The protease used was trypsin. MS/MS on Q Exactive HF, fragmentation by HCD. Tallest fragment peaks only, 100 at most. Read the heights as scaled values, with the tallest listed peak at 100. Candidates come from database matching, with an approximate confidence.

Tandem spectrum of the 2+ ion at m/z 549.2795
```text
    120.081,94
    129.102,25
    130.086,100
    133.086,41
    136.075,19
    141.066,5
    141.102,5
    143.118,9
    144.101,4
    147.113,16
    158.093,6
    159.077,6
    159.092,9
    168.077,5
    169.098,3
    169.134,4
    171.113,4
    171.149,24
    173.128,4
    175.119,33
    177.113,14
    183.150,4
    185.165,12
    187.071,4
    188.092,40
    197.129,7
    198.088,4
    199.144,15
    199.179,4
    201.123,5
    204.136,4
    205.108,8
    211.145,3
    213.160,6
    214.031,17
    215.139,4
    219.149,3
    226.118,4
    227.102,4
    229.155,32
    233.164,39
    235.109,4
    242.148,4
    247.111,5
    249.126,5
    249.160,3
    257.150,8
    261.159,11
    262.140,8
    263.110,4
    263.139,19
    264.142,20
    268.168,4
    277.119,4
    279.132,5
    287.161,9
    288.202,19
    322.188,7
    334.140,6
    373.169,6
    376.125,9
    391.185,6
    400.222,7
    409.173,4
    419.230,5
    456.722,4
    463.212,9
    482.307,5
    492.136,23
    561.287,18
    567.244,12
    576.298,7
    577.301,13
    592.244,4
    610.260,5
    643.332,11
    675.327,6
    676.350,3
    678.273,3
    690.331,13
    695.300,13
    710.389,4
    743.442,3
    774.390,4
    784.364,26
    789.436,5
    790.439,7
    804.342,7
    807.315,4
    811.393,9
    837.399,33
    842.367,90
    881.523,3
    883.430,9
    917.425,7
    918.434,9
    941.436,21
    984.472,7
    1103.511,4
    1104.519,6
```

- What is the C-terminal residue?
  The residue is lysine (K).

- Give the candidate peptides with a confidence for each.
  LFFEGLEDK - firm

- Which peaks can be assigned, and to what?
  - F immonium, 120.081
- y1-H2O, 129.102
- y1-NH3, 130.086
- y1, 147.113
- a2, 233.164
- b2, 261.159
- y2, 262.140
- internal FEG, 334.140
- y3-H2O, 373.169
- y3, 391.185
- y5, 561.287
- y6, 690.331
- y7, 837.399
- y8, 984.472